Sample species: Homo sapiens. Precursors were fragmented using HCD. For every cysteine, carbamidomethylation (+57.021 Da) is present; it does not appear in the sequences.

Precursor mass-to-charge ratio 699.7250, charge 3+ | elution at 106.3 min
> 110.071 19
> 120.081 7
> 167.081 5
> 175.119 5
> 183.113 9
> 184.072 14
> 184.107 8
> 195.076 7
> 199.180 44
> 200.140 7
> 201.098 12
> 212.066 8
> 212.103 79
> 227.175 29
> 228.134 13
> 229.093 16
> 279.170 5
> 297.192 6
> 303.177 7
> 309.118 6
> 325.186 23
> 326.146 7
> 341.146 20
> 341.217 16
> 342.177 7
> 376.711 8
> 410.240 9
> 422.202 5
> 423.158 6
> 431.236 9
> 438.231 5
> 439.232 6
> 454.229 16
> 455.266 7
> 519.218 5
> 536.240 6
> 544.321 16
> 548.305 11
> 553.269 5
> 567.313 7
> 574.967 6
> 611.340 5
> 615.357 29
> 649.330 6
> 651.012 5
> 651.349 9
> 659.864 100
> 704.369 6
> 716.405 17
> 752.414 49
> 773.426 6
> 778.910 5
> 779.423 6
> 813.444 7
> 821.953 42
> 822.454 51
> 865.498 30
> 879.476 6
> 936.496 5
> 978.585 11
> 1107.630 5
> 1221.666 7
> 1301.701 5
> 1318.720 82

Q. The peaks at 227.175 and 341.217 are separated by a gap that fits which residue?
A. The peaks are 114.042 apart, matching asparagine (N) with residue mass 114.043.

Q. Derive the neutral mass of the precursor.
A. 2096.153 Da, obtained as 3 × (m/z − 1.00728).

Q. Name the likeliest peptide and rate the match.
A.
- ILNNPNIPNEIIHALQAGR, 99%

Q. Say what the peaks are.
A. [(175.119, "y1"), (303.177, "y3"), (431.236, "y4"), (544.321, "y5"), (615.357, "y6"), (752.414, "y7"), (376.711, "y7++"), (865.498, "y8"), (978.585, "y9"), (1107.630, "y10"), (1221.666, "y11"), (611.340, "y11++"), (1318.720, "y12"), (659.864, "y12++"), (716.405, "y13++"), (773.426, "y14++"), (821.953, "y15++"), (227.175, "b2"), (341.217, "b3"), (1301.701, "y12-NH3"), (651.349, "y12-NH3++"), (813.444, "y15-NH3++"), (438.231, "b4-NH3"), (649.330, "b6-NH3"), (199.180, "a2"), (184.107, "int NP-CO"), (200.140, "int LN-CO"), (201.098, "int NN-CO"), (212.103, "int NP"), (228.134, "int LN"), (229.093, "int NN"), (325.186, "int PNI"), (326.146, "int NNP"), (341.146, "int PNE"), (342.177, "int LNN"), (439.232, "int LNNP"), (454.229, "int IPNE"), (567.313, "int PNEII"), (704.369, "int PNEIIH"), (110.071, "Imm-H"), (822.454, "y15++ isotope")]

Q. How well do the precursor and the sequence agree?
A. We calculate m/z 699.7236, so the error is +2.0 ppm.

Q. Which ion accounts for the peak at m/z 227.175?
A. The ion b2 gives the peak at m/z 227.175; it corresponds to the first 2 residues (IL), charge 1+.

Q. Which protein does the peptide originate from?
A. Heterogeneous nuclear ribonucleoprotein M (HNRNPM, P52272), residues 183 to 201.